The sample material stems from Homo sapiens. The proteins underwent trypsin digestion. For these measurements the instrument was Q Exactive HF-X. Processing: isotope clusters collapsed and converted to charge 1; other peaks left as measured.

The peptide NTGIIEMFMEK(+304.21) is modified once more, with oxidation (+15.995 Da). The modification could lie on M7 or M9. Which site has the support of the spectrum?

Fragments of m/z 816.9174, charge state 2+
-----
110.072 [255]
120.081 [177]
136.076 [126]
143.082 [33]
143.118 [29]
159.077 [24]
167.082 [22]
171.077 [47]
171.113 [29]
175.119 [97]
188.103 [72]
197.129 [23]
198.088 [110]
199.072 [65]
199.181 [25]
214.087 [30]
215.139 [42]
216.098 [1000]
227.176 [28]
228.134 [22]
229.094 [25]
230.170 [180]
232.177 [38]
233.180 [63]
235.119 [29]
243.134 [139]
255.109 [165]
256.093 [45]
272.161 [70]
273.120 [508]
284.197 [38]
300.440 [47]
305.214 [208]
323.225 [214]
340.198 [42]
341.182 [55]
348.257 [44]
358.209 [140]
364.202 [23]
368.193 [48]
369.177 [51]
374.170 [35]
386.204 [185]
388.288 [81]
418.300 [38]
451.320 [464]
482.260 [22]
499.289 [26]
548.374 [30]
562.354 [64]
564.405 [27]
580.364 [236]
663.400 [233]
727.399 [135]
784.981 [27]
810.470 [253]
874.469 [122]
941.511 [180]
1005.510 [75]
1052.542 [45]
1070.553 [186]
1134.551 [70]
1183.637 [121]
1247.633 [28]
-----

Take y3 at 727.399 and y4 at 874.469: this evidence fits M9 and not M7. The peptide is NTGIIEMFM(+15.99)EK(+304.21); the site is M9.

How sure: high
Ions assigned:
mz,ion
120.081,imm F
143.118,internal GI-CO
159.077,internal TG
171.113,internal GI
188.103,a2
198.088,b2-H2O
199.072,b2-NH3
199.181,internal II-CO
215.139,internal IE-CO
216.098,b2
227.176,internal II
243.134,internal IE
255.109,b3-H2O
256.093,b3-NH3
272.161,internal TGI
273.120,b3
284.197,internal GII
305.214,tag ion
358.209,a4
368.193,b4-H2O
369.177,b4-NH3
386.204,b4
451.320,y1
482.260,b5-NH3
499.289,b5
562.354,y2-H2O
580.364,y2
663.400,y3-CH4SO
727.399,y3
810.470,y4-CH4SO
874.469,y4
941.511,y5-CH4SO
1005.510,y5
1070.553,y6-CH4SO
1134.551,y6
1183.637,y7-CH4SO
1247.633,y7